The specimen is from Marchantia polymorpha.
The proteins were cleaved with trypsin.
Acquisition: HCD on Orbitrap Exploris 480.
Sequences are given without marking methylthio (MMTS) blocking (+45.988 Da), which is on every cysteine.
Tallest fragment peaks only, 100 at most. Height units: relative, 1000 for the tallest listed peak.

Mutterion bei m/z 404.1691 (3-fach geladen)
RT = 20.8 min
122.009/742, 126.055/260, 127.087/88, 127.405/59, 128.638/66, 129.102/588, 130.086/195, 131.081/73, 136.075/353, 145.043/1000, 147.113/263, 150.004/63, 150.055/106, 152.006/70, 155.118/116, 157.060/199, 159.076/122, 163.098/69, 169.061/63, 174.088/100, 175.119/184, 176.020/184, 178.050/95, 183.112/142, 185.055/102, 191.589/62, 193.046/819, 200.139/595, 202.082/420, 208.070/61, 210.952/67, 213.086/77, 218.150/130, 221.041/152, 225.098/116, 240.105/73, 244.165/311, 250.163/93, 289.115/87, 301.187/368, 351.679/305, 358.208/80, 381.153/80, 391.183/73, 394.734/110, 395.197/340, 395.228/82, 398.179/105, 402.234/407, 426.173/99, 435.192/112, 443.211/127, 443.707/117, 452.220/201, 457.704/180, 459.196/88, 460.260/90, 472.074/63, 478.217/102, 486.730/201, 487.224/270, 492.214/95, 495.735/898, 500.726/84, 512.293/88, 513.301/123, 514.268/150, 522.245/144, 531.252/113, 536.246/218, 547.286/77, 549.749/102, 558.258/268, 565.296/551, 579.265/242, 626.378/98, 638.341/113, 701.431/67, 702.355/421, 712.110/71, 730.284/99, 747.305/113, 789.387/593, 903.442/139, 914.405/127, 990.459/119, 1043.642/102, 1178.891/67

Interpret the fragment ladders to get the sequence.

A precursor at m/z 404.1691 with charge 3+ means a neutral mass of 1209.485 Da.

Take water plus a proton (19.018) as the start and read the y series from the C-terminus:
y1 147.113: +128.095 = K
y2 244.165: +97.052 = P
y3 301.187: +57.022 = G
y4 402.234: +101.047 = T
y5 565.296: +163.062 = Y
y6 702.355: +137.059 = H
y7 789.387: +87.032 = S
y9 990.459: +201.072 = a gap that could be N + S
Delta (MH+ - last y): 220.03 = a gap that could be A + C(+45.99)

That gives [220.03][201.072]SHYTGPK; these steps do not settle the rest.

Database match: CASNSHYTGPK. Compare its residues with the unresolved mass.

C[Methylthio]A weighs 220.034, for the gap of 220.03.
SN weighs 201.075, for the gap of 201.072.
Total: 1209.491 Da calculated, 1209.485 Da from the precursor.

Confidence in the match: firm, 99%
Peak identities: y1 at 147.11, y2 at 244.17, y3 at 301.19, y4 at 402.23, y5 at 565.30, y6 at 702.36, y6++ at 351.68, y7 at 789.39, y7++ at 395.20, y8++ at 452.22, y9 at 990.46, y9++ at 495.74, y10++ at 531.25, b2 at 221.04, y1-H2O at 129.10, y1-NH3 at 130.09, y5-H2O at 547.29, y8-H2O++ at 443.21, y8-NH3++ at 443.71, y9-H2O++ at 486.73, y9-NH3++ at 487.22, y10-H2O++ at 522.25, a1 at 122.01, a2 at 193.05, internal AS-CO at 131.08, internal AS at 159.08, internal SN-CO at 174.09, internal SN at 202.08, internal SH at 225.10, internal SNS at 289.12, internal SNSH at 426.17, internal HYTG at 459.20, Imm-Y at 136.08